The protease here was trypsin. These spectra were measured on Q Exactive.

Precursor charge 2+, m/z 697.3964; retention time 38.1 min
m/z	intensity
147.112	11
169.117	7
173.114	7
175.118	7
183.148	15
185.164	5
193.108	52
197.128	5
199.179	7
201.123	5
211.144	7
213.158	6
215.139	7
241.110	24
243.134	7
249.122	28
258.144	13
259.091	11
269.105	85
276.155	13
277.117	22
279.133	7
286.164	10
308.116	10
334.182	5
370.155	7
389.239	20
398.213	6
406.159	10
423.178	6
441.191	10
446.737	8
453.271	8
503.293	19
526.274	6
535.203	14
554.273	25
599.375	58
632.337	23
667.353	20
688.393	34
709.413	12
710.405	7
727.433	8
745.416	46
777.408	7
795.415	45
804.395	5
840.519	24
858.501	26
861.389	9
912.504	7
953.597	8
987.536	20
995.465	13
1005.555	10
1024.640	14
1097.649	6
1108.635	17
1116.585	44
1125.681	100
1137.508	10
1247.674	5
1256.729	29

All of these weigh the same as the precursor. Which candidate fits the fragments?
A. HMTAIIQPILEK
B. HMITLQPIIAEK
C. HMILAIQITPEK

Option A.

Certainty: 99%
Peak assignments: 1125.681 y10, 269.105 b2, 599.375 y5, 795.415 b7, 688.393 precursor-18^2, 1256.729 y11, 554.273 b5, 241.110 a2, 840.519 y7, 987.536 b9-18, 389.239 y3, 667.353 b6, 183.148 int PI-28, 1024.640 y9, 258.144 y2-18, 276.155 y2, 709.413 y6-18, 147.112 y1, 1005.555 b9, 441.191 b4, 727.433 y6, 953.597 y8, 446.737 b8^2, 453.271 int PILE, 370.155 b3, 243.134 int LE, 777.408 b7-18, 215.139 int LE-28, 710.405 y6-17, 211.144 int PI, 398.213 b7^2, 423.178 b4-18, 334.182 b6^2, 1247.674 b11